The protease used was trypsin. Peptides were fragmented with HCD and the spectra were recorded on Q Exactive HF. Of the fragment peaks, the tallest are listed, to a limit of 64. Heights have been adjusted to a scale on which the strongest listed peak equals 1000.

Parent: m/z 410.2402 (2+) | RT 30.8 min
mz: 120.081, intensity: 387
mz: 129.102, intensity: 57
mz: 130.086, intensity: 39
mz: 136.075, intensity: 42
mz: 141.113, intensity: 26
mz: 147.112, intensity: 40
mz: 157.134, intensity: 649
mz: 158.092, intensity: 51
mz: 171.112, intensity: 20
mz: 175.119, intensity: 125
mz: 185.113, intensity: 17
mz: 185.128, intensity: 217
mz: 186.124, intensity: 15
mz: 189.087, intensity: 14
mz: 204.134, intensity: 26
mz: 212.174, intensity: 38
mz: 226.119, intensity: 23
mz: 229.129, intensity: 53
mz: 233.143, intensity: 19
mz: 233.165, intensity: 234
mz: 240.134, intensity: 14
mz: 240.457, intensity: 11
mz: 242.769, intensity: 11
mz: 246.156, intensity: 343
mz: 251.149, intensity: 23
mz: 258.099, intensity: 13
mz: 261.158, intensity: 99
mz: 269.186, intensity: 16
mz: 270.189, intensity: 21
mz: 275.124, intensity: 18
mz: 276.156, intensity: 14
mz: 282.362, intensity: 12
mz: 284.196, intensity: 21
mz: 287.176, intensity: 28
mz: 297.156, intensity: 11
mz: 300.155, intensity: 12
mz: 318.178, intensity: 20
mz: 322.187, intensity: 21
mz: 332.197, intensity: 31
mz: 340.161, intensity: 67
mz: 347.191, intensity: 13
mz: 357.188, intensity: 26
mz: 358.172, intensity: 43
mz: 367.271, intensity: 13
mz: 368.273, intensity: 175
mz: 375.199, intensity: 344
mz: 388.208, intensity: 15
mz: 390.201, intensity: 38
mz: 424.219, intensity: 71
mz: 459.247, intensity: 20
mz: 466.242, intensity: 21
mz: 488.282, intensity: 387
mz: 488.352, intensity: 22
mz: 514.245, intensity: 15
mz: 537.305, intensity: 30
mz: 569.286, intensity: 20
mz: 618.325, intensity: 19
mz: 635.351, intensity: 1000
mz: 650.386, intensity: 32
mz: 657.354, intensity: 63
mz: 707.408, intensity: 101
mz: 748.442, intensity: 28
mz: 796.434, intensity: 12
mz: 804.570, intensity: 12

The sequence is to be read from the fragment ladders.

Neutral precursor mass: 818.466 Da, from m/z 410.2402 at charge 2+.

y series (read from the C-terminus; start 19.018, water plus a proton):
y1 175.119: +156.101 = R
y2 246.156: +71.037 = A
y3 375.199: +129.043 = E
y4 488.282: +113.083 = L/I
y5 635.351: +147.069 = F
y6 748.442: +113.091 = L/I
From the last y ion to the whole peptide (MH+): 71.03 = A

For the b series, read from the N-terminus and start from a proton (1.007):
b2 185.128: +184.121 = a gap (could be A + L/I, in either order)
b3 332.197: +147.069 = F

The peptide that matches is AIFLEAR, with a calculated mass of 818.465 Da. The steps do not tell L from I, so the letters chosen there are not shown by the ladders.

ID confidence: 99%
Fragment ions: 120.081 = imm(F) | 157.134 = a2 | 158.092 = y1-NH3 | 175.119 = y1 | 185.128 = b2 | 229.129 = y2-NH3 | 233.165 = internal-IF-CO | 246.156 = y2 | 261.158 = internal-IF | 318.178 = y5^2+ | 332.197 = b3 | 357.188 = y3-H2O | 358.172 = y3-NH3 | 375.199 = y3 | 390.201 = internal-FLE | 488.282 = y4 | 618.325 = y5-NH3 | 635.351 = y5 | 748.442 = y6